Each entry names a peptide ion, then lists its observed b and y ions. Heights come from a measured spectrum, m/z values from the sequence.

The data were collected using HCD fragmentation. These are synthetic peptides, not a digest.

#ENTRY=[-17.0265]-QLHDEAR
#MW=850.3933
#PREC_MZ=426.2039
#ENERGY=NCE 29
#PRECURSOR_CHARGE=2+
peak_mz	rel. int.	annotation
175.119	11	y1
225.123	2	b2
246.156	16	y2
314.146	100	y5++
362.182	27	b3
370.688	3	y6++
375.199	26	y3
477.209	15	b4
490.226	78	y4
606.252	8	b5
627.284	12	y5
677.289	4	b6

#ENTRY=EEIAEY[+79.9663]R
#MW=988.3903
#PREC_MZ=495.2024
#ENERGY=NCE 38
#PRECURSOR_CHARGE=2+
peak_mz	rel. int.	annotation
175.119	19	y1
259.092	26	b2
309.618	2	y4++
366.160	1	y5++
418.149	49	y2
547.191	36	y3
618.228	100	y4
731.312	30	y5
860.355	1	y6

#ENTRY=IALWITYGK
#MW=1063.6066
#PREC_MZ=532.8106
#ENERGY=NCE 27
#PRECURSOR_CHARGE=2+
peak_mz	rel. int.	annotation
147.113	2	y1
185.128	72	b2
204.134	6	y2
298.213	18	b3
367.198	12	y3
384.208	4	y6++
440.750	23	y7++
468.245	27	y4
484.292	8	b4
581.329	58	y5
597.376	1	b5
767.409	87	y6
880.493	100	y7
951.530	53	y8

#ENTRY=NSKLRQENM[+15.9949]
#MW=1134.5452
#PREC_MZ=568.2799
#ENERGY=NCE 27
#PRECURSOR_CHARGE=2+
peak_mz	rel. int.	annotation
166.053	100	y1
202.082	15	b2
280.096	36	y2
330.177	15	b3
428.735	16	b7++
443.261	23	b4
467.742	83	y7++
485.757	47	b8++
511.258	69	y8++
537.197	9	y4
599.362	13	b5
693.298	52	y5
727.421	12	b6
806.383	96	y6
856.464	54	b7
934.477	33	y7
970.506	60	b8
1021.510	10	y8